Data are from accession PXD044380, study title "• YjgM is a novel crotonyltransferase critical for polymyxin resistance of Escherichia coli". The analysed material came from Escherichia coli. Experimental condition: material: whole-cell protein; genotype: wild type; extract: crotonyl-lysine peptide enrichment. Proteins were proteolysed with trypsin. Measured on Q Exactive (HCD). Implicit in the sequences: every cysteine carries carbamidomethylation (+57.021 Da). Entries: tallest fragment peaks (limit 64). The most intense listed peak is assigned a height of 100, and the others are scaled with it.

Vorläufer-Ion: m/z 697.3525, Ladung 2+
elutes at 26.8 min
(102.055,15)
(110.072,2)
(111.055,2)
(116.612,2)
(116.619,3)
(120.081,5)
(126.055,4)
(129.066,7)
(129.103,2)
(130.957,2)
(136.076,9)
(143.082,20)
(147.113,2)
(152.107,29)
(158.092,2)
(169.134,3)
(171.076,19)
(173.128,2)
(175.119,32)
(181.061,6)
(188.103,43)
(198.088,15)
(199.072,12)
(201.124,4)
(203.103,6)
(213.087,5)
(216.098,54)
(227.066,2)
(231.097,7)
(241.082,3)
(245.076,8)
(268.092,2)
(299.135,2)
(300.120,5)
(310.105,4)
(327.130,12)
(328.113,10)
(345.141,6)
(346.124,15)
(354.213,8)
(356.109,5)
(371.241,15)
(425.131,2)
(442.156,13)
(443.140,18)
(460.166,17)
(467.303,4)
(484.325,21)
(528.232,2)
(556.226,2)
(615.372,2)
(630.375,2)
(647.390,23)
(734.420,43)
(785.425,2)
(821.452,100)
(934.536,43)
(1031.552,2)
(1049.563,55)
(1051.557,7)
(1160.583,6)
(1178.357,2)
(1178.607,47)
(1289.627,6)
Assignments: {"E immonium": 102.055, "Y immonium": 136.076, "y1-NH3": 158.092, "int LS-CO": 173.128, "y1": 175.119, "a2": 188.103, "b2-H2O": 198.088, "b2-NH3": 199.072, "int LS": 201.124, "int TE-CO": 203.103, "int TE-H2O": 213.087, "b2": 216.098, "int ED-H2O": 227.066, "int TE": 231.097, "int ED": 245.076, "b3-H2O": 327.130, "b3-NH3": 328.113, "b3": 345.141, "int TED": 346.124, "y2-NH3": 354.213, "y2": 371.241, "b4-H2O": 442.156, "b4-NH3": 443.140, "b4": 460.166, "y3-NH3": 467.303, "y3": 484.325, "b5-NH3": 556.226, "y4": 647.390, "y5": 734.420, "y6": 821.452, "y7": 934.536, "y8-H2O": 1031.552, "y8": 1049.563, "y9": 1178.607}
Call: NTEDLSSYLK[+68.0262]R
Estimated confidence: very strong, 99%
Molecular formula: C60H96N16O22
Precursor mass error: +1.4 ppm
Share of listed intensity explained: 81%
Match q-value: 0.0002
Protein's organism: Escherichia coli
Order not shown by the fragments: N1-T2